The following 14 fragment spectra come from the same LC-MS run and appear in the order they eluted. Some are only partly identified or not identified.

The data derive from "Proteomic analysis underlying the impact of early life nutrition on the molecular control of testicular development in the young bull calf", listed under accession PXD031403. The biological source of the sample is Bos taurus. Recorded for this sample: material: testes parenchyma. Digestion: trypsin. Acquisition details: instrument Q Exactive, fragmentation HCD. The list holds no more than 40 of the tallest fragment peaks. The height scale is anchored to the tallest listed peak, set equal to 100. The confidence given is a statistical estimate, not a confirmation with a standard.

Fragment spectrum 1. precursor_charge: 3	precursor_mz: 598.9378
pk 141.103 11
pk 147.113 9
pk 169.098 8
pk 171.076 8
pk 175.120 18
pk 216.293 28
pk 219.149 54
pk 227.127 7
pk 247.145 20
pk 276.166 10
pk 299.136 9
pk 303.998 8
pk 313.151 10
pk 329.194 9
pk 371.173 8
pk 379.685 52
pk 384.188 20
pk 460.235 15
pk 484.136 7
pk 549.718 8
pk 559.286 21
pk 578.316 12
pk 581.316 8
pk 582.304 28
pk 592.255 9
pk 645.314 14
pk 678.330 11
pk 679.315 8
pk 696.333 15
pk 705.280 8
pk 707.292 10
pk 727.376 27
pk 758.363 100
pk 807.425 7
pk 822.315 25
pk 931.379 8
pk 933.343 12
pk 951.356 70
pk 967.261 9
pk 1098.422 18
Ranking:
1) (ac)-MEHHQPEHPAPGETR | 90%
Intensity explained: 14% | Species: Bos taurus
Matched peaks:
175.120 → y1
276.166 → y2
559.286 → y5
678.330 → y12++
705.280 → b5
727.376 → y7
931.379 → b7

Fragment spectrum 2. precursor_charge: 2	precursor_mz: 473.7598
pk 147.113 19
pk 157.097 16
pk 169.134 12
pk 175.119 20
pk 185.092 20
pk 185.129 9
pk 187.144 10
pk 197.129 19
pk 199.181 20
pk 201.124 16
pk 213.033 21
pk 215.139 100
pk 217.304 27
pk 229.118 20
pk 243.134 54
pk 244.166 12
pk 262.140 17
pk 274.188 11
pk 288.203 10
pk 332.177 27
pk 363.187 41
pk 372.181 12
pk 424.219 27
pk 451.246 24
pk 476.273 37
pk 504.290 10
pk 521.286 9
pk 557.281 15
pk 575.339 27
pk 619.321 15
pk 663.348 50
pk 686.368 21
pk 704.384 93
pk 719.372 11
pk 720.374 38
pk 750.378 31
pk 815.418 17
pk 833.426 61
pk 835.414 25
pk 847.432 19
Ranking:
1) LEEVLTDK | 99%
Intensity explained: 51% | Species: Bos taurus
Matched peaks:
147.113 → y1
201.124 → int EV-CO
215.139 → a2
229.118 → int EV
243.134 → b2
262.140 → y2
363.187 → y3
372.181 → b3
476.273 → y4
575.339 → y5
686.368 → y6-H2O
704.384 → y6
815.418 → y7-H2O
833.426 → y7

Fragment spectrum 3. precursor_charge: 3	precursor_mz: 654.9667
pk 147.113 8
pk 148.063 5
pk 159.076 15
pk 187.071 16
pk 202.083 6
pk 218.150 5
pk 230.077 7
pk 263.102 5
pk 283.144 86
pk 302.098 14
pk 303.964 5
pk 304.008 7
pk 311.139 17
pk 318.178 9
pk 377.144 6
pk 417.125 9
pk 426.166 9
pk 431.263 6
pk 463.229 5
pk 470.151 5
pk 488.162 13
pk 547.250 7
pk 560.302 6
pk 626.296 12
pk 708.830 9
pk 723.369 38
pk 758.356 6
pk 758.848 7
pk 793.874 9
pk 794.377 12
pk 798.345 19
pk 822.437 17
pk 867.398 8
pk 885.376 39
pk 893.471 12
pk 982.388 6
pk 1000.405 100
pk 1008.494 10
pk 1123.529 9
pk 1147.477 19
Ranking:
1) NDFAVESYENREAYQK | 90%
Intensity explained: 10%
Matched peaks:
147.113 → y1
202.083 → a2
230.077 → b2
377.144 → b3
547.250 → b5
758.356 → y12++
793.874 → y13++
794.377 → y13++ isotope
Likely co-fragmented peptide: DADDAVYELNGK/2 at m/z 655.30, with b2 187.071, b3 302.098, y3 318.178, b4 417.125, y4 431.263, b5 488.162, y5 560.302, y6 723.369, y7 822.437, y8 893.471, y9 1008.494, y10 1123.529

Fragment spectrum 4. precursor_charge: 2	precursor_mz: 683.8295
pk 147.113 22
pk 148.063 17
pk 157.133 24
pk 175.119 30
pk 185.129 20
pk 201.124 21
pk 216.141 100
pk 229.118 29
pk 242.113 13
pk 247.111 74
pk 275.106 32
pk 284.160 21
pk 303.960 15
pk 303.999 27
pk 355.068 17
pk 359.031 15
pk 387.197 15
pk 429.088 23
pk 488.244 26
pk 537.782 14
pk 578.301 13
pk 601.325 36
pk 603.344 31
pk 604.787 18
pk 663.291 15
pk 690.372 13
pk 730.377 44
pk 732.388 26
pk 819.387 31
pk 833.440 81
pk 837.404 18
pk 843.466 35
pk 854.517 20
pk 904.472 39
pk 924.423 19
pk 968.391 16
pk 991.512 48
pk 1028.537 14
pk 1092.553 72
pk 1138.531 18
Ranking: not identified

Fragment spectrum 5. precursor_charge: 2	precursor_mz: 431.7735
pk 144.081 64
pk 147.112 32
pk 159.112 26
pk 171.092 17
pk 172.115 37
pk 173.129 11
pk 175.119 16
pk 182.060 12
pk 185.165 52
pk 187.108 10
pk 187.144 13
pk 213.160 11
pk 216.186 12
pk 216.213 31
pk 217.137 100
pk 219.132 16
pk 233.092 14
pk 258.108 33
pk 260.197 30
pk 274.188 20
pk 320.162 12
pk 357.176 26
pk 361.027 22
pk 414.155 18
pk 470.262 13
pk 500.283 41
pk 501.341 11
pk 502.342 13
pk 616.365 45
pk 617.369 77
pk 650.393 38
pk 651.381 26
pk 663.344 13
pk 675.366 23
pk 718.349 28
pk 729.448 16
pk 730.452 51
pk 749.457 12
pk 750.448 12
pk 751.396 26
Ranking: no peptide assigned

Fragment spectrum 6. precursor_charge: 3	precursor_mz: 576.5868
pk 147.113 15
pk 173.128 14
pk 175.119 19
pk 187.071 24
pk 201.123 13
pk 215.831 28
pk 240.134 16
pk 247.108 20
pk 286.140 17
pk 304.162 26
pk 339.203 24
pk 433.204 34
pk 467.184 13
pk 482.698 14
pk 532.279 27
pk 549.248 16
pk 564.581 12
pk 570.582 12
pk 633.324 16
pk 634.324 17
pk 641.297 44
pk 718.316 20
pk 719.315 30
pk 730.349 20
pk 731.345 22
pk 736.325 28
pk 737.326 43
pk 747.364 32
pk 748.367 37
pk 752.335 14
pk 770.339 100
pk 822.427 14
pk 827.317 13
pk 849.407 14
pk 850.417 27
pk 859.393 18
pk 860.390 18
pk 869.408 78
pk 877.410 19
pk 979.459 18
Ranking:
1) QYELMVHTDMDM(ox)AK | 30%
2) QYELMVHTDM(ox)DMAK | 30%
The peaks do not settle the modification site.
Matched peaks for the leading candidate:
147.113 → y1
201.123 → y2-NH3
482.698 → y8++
570.582 → precursor-H2O+++
827.317 → y7

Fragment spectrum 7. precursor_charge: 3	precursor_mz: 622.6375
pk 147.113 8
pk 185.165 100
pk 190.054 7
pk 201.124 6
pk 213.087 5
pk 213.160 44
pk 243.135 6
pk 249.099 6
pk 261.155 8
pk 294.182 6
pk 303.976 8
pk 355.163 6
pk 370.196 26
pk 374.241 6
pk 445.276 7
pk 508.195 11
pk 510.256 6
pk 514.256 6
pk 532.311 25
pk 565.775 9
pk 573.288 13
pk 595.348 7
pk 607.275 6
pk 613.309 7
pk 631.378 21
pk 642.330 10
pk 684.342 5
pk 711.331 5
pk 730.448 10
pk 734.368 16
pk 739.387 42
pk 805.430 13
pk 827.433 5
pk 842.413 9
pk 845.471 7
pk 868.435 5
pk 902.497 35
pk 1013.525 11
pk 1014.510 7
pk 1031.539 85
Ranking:
1) (pyro)-QHMQLLYTEPGATHTR | 90%
Intensity explained: 19% | Species: Bos taurus
Matched peaks:
249.099 → b2
370.196 → y7++
508.195 → b4
642.330 → y6
734.368 → b6
739.387 → y7
868.435 → y8

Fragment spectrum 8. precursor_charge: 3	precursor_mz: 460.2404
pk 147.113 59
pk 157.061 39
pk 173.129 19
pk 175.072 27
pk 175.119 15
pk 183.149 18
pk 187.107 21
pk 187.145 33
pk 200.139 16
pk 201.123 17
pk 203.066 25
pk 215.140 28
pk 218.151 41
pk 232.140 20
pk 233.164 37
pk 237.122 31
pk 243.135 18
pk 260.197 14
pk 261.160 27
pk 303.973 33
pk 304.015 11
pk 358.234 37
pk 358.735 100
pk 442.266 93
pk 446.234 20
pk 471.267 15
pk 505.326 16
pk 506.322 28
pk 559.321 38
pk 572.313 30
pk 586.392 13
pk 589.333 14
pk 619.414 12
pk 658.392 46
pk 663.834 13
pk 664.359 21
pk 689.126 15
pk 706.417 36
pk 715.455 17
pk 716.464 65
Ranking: none found

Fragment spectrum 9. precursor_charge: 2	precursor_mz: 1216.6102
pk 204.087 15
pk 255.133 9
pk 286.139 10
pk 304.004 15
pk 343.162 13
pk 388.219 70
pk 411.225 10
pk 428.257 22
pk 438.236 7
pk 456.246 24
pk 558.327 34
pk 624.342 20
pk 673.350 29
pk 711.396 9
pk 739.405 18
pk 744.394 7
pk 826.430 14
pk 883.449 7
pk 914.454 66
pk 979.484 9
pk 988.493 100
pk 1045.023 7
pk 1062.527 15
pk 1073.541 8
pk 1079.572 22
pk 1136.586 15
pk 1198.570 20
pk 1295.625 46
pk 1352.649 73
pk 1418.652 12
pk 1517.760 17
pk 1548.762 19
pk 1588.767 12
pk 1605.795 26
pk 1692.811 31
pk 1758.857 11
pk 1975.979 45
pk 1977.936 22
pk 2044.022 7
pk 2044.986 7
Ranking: unknown

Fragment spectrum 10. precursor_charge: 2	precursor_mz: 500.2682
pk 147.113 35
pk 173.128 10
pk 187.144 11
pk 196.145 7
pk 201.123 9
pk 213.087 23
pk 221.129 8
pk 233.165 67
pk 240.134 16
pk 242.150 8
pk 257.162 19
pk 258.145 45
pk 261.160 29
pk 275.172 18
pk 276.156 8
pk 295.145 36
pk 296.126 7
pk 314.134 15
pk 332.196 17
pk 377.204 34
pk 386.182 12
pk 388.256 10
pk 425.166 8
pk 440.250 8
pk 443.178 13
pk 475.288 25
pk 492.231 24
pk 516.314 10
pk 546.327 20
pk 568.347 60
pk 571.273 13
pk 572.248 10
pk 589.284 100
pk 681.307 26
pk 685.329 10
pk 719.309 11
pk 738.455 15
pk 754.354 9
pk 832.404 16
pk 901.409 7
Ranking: no reliable match

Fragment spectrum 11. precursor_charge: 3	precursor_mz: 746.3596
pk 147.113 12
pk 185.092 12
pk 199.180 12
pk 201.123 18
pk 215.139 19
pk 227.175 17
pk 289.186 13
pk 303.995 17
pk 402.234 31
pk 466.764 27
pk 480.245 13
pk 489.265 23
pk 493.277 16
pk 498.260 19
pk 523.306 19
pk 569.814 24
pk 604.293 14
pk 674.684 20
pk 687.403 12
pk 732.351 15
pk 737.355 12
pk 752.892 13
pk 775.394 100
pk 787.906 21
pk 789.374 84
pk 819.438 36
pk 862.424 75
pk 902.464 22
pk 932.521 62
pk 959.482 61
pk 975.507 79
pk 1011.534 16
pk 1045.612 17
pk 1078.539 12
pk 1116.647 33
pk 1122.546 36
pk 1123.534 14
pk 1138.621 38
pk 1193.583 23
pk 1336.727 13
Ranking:
1) YQMGDQNVYPGPIDNSGLLR | 60%
Matched peaks:
569.814 → y11++
1138.621 → y11
Likely co-fragmented peptide: LIHEPSAALLAYGIGQDSPTGK/3 at m/z 746.73, with y1 147.113, b2 227.175, y4 402.234, y5 489.265, b4 493.277, y6 604.293, y7 732.351, y8 789.374, b8 819.438, b9 932.521, y10 959.482, b11 1116.647, y11 1122.546, y12 1193.583, b13 1336.727

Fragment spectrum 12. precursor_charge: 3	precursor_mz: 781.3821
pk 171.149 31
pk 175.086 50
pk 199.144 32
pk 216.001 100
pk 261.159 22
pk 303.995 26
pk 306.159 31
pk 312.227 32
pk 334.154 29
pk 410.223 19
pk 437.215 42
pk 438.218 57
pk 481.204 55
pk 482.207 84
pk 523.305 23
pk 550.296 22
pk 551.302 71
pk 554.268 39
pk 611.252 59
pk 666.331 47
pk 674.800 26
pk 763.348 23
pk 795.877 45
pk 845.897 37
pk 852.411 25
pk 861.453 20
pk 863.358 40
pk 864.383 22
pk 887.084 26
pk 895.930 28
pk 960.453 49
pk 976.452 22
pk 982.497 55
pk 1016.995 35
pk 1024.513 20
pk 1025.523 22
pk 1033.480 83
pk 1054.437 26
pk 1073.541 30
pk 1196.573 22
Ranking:
1) ALC(cam)NHEVTVTAIGIGDMFHEK | 60%
Matched peaks:
554.268 → b10-H2O++
863.358 → y7
976.452 → y8
1033.480 → y9
1196.573 → b11

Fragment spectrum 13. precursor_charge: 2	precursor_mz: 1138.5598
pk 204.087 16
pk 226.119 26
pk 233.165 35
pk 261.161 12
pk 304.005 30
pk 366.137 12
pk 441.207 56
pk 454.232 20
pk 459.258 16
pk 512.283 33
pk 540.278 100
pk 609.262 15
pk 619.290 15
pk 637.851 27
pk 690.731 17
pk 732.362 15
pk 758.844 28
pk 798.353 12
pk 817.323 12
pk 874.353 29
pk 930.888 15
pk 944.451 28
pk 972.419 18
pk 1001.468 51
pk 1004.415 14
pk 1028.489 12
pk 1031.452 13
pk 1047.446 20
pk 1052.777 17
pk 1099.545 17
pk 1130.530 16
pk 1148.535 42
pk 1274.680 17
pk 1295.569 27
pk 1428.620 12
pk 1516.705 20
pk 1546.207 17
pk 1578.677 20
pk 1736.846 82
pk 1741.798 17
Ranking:
1) TTTHVPLELGQIMDSETFEK | 60%
Matched peaks:
441.207 → b4
512.283 → a5
540.278 → b5
1028.489 → y18-H2O++
1736.846 → y15
Likely co-fragmented peptide: LFPAGLDQTDM(ox)HGDSEYNIM(ox)FGPDIC(cam)GPGTK/3 at m/z 1139.17, with b2 261.161, y5 459.258, y6 619.290, y9 944.451, y10 1001.468, y11 1148.535, y12 1295.569

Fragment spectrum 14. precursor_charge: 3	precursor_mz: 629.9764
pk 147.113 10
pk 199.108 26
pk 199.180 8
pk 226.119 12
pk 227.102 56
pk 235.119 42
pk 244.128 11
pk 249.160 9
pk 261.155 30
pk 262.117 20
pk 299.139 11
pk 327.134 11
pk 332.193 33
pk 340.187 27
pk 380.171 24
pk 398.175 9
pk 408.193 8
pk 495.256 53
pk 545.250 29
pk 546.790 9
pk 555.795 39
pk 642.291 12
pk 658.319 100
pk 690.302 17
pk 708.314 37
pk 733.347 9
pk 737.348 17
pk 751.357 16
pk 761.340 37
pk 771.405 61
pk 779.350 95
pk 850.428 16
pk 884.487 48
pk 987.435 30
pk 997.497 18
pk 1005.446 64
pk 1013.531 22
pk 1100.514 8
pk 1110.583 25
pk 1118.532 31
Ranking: no confident match
Part of the spectrum fits: HPYFYAPELLYYANK/3 at m/z 630.31, with y1 147.113, b2 235.119, y2 261.155, y3 332.193, y4 495.256, b4 545.250, y5 658.319, b5 708.314, y6 771.405, b6 779.350, y7 884.487, b8 1005.446, y8 1013.531, y9 1110.583, b9 1118.532